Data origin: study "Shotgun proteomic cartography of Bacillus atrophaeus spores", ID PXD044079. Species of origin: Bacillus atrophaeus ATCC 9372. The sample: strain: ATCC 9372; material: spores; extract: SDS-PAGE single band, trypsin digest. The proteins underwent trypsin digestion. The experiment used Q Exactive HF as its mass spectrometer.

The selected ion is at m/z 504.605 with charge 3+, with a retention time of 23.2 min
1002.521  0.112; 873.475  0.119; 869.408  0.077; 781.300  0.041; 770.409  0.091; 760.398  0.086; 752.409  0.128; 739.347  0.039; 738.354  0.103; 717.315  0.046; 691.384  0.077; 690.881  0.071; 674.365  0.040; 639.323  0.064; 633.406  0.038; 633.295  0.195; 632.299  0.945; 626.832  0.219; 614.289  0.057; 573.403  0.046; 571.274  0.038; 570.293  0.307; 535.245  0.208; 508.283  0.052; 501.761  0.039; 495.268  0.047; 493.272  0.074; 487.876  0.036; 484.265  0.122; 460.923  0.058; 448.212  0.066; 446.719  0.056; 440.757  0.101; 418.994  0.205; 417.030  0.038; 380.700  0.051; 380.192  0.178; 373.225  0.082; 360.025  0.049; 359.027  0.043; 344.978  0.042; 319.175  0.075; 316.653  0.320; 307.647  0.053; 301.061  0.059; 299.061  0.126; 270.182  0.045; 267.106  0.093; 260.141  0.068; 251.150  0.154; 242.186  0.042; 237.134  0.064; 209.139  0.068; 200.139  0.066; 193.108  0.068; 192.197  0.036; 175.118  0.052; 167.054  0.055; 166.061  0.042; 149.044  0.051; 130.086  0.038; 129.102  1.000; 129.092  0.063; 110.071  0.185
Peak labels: immonium H 110.071 | y1 175.118 | internal KL 242.186 | internal LH 251.150 | b2 260.141 | internal HE 267.106 | y6-18^2 307.647 | y6^2 316.653 | y3 319.175 | b3 373.225 | internal LHE 380.192 | y7^2 380.700 | b7^2 440.757 | y4 448.212 | y12^3 460.923 | internal LHEL 493.272 | y9^2 501.761 | internal KLHE 508.283 | y5 535.245 | y10^2 570.293 | y6-18 614.289 | y11^2 626.832 | y6 632.299 | b5 639.323 | y12^2 690.881 | y12^2 M+1 691.384 | b6 752.409 | y7 760.398 | y8 873.475 | y9 1002.521
What it could be:
1) MKLHELKPSEGSR (99%)
PTMs: none; Chemical formula: C64H110N20O20S; Calculated mass: 1510.7926 Da; Share of listed intensity explained: 57%; Backbone bonds with an ion: 11 of 12; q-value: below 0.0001; From protein: Large ribosomal subunit protein uL15 (rplO, A0ABN3ZFF4); Species: Bacillus atrophaeus; Order not shown by the fragments: G11-S12